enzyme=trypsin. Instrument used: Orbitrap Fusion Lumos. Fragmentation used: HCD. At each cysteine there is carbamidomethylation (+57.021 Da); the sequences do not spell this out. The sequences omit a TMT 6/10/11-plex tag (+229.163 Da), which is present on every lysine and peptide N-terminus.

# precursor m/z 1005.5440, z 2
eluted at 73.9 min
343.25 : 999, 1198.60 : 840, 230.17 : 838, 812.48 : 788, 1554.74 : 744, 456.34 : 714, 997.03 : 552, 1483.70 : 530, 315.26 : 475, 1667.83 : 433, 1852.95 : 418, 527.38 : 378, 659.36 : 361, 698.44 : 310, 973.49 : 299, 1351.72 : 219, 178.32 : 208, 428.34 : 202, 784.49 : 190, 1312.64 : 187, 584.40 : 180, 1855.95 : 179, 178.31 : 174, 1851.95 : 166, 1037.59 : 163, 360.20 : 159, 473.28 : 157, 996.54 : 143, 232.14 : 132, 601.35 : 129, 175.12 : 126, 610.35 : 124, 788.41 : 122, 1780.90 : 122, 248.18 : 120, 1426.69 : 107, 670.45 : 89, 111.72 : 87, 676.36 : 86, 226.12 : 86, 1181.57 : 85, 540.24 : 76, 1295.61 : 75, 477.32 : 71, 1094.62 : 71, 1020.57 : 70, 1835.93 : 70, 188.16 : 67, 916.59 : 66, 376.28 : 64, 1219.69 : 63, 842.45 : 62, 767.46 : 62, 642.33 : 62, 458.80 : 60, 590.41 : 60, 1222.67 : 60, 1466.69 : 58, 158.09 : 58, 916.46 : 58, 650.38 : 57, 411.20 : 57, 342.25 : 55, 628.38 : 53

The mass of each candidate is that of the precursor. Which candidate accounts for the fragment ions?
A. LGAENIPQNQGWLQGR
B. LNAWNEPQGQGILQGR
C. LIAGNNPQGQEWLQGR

C - LIAGNNPQGQEWLQGR. Tally of matched b and y ions: 9 for A, 7 for B and 24 for C.

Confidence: very strong, 99%
Ion assignments: y1-NH3 at 158.09; y1 at 175.12; internal PQ at 226.12; whole tag at 230.17; y2 at 232.14; a1 at 315.26; b1 at 343.25; y3 at 360.20; internal PQGQ at 411.20; a2 at 428.34; b2 at 456.34; y4 at 473.28; b3 at 527.38; internal PQGQE at 540.24; b4 at 584.40; y5-NH3 at 642.33; y5 at 659.36; a5 at 670.45; b5 at 698.44; a6 at 784.49; y6 at 788.41; b6 at 812.48; y7 at 916.46; y8 at 973.49; parent-H2O++ at 996.54; parent-NH3++ at 997.03; b8-NH3 at 1020.57; b8 at 1037.59; b9 at 1094.62; y10-NH3 at 1181.57; y10 at 1198.60; b10 at 1222.67; y11-NH3 at 1295.61; y11 at 1312.64; b11 at 1351.72; y12 at 1426.69; y13-NH3 at 1466.69; y13 at 1483.70; y14 at 1554.74; y15 at 1667.83